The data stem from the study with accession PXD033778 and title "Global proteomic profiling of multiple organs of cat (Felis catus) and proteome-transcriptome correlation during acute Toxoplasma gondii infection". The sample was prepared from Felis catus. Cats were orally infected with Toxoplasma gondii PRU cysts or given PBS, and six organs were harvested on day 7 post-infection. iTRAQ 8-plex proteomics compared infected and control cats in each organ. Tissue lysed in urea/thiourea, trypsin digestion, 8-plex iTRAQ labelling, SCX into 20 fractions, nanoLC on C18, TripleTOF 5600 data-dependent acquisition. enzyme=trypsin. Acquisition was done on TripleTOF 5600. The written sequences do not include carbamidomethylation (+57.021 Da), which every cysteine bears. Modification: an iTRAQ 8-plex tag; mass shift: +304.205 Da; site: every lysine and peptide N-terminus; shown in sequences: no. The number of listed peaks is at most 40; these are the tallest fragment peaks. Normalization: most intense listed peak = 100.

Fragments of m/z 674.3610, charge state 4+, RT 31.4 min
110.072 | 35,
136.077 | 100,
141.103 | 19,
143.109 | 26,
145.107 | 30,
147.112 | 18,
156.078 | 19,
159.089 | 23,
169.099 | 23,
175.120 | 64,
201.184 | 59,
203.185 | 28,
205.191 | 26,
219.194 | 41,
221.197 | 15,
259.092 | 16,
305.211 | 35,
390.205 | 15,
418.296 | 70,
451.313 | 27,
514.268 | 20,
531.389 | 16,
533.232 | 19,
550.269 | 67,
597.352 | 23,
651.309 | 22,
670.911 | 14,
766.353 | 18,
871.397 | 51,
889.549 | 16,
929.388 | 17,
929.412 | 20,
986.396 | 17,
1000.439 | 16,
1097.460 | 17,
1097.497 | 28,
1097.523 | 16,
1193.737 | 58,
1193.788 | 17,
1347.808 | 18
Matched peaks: imm(Y) 136.077; b1+ 418.296; y4+ 550.269; y1+ 175.120; b5+ 1193.737; y7+ 871.397; y5+ 651.309; y4-NH3+ 533.232; b2+ 531.389; b6++ 670.911
Top candidate: LIKDDFLQQNGYTPYDR
P(correct): 99%
Molecular formula: C108[13C]14H188N30[15N]2O36
Calculated monoisotopic mass: 2693.4274 Da
Precursor error: -4.7 ppm
Explained intensity: 41%
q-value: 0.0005
Protein: V-type proton ATPase catalytic subunit A (ATP6V1A, A0ABI7XGE4)
Residues: 515-531
Stretches of unproven order: K3-D5, L7-N10, G11-Y12, P14-D16